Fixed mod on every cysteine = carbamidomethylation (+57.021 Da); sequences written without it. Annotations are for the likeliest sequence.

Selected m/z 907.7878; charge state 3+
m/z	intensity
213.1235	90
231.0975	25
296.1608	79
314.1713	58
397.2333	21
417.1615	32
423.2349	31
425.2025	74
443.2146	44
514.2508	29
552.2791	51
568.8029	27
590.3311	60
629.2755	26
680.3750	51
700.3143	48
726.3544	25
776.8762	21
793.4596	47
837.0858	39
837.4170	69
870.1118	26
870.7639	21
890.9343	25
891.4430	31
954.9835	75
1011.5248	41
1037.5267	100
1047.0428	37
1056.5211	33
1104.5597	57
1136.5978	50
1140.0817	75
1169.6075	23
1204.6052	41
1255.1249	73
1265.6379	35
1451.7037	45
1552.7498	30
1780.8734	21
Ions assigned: 423.2349 y3+ +TFR | 552.2791 y4+ +E | 680.3750 y5+ +K | 793.4596 y6+ +L | 397.2333 y6++ | 1037.5267 y8+ +ED | 1136.5978 y9+ +V | 568.8029 y9++ | 1265.6379 y10+ +E | 1451.7037 y12+ +GE | 726.3544 y12++ | 1552.7498 y13+ +T | 776.8762 y13++ | 1780.8734 y15+ +DL | 890.9343 y15++ | 954.9835 y16++ +K | 1011.5248 y17++ +I | 1047.0428 y18++ +A | 1104.5597 y19++ +D | 1140.0817 y20++ +A | 1204.6052 y21++ +E | 1255.1249 y22++ +T | 837.0858 y22+++ | 870.1118 y23+++ +V | 213.1235 b2+ +[+42.0106]-AV | 314.1713 b3+ +T | 443.2146 b4+ +E | 514.2508 b5+ +A | 629.2755 b6+ +D | 700.3143 b7+ +A | 1056.5211 b10+ +IKD | 1169.6075 b11+ +L | 296.1608 b3-H2O+ | 425.2025 b4-H2O+ | 231.0975 int. TE | 417.1615 int. TEAD | 837.4170 y22+++ isotope | 891.4430 y15++ isotope
Proposed peptides: {"[+42.0106]-AVTEADAIKDLTGEEVEDLKETFR": "confident, 99%"}
PTMs: acetylation on the N-terminus
Molecular formula: C117H189N29O45
Theoretical neutral mass: 2720.3392 Da
Organism: Ectocarpus siliculosus

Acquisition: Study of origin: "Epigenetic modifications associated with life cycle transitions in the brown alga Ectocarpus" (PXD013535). In terms of species, the sample is from Ectocarpus siliculosus. For digestion, trypsin was used. Instrument: Q Exactive HF-X (fragmentation by HCD).